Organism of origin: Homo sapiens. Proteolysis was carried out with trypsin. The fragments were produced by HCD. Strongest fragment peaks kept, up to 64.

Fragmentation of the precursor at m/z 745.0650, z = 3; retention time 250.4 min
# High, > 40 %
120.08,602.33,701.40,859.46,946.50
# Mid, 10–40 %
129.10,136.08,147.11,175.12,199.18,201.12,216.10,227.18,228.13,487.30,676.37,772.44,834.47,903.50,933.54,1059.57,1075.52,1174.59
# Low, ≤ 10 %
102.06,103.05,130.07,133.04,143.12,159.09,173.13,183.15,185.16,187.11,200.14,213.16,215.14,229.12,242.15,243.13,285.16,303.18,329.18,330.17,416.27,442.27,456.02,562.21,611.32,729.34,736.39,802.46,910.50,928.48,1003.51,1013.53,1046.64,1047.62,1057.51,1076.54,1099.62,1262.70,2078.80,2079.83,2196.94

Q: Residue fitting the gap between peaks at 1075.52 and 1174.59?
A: The observed gap, 99.07, agrees with the residue mass of valine (V), 99.07.

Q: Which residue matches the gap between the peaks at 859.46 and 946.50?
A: The gap amounts to 87.04; the matching residue is serine (S) at residue mass 87.03.

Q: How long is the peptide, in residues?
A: 20 residues long.

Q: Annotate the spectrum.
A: [(102.06, "imm. E"), (120.08, "imm. F"), (159.09, "imm. W"), (173.13, "int. SL-CO"), (175.12, "y1"), (185.16, "int. VI-CO"), (200.14, "a2"), (201.12, "int. SL"), (213.16, "int. VI"), (215.14, "int. LE-CO"), (228.13, "b2"), (229.12, "int. EV"), (242.15, "int. LQ"), (243.13, "int. LE"), (285.16, "b3"), (303.18, "y2"), (330.17, "int. SLE"), (416.27, "y3"), (487.30, "y4"), (602.33, "y5"), (701.40, "y6"), (729.34, "b6-NH3"), (772.44, "y7"), (859.46, "y8"), (946.50, "y9"), (1003.51, "y18++"), (1057.51, "b9-H2O"), (1059.57, "y10"), (1075.52, "b9"), (1174.59, "b10")]

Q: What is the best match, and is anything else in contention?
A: LNGFQWSLEVISSAVDALQR, probability 0.99

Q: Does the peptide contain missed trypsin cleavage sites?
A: No missed cleavages.

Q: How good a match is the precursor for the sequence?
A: Expected m/z 745.0586; deviation +8.6 ppm.